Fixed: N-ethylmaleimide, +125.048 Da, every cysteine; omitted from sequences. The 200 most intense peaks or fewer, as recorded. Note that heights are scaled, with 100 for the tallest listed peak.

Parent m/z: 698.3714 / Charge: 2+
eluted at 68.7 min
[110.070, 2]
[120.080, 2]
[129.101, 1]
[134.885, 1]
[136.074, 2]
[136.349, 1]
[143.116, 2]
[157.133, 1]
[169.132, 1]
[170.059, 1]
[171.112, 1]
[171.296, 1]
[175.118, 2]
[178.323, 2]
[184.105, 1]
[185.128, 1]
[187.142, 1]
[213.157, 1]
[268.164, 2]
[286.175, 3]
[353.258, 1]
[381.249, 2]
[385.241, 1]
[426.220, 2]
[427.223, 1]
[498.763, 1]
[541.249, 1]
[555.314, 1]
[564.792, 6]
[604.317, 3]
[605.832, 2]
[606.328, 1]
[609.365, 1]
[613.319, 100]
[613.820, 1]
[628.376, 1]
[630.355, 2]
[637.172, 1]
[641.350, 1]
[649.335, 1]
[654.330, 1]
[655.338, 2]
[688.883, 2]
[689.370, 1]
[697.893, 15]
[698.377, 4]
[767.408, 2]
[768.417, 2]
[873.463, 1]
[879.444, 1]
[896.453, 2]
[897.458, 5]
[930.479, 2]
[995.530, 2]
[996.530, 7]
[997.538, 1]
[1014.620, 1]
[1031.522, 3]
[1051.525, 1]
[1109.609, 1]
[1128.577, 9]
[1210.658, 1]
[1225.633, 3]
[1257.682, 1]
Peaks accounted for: 175.118 -> y1, 630.355 -> y6, 873.463 -> y8, 930.479 -> y9, 1031.522 -> y10, 1128.577 -> y11, 564.792 -> y11 2+, 1225.633 -> y12, 613.319 -> y12 2+, 171.112 -> b2, 268.164 -> b3, 604.317 -> y12-H2O 2+, 143.116 -> a2, 689.370 -> prec-H2O 2+, 613.820 -> y12 2+ M+1
Candidate peptides:
#1 GLPPTGGWGLGIDR: 99%
Modified residues: none | Molecular formula: C63H98N18O18 | Precursor error: -1.7 ppm | Explained intensity: 62% | Specificity: one end was not made by the enzyme

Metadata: The study covers Yarrowia lipolytica and Rhodotorula toruloides. Sample details: strain: IFO0880; material: cells; method: label-free data-dependent acquisition, Orbitrap Fusion Lumos. Proteins were subjected to digestion with trypsin. The spectra were recorded with HCD fragmentation.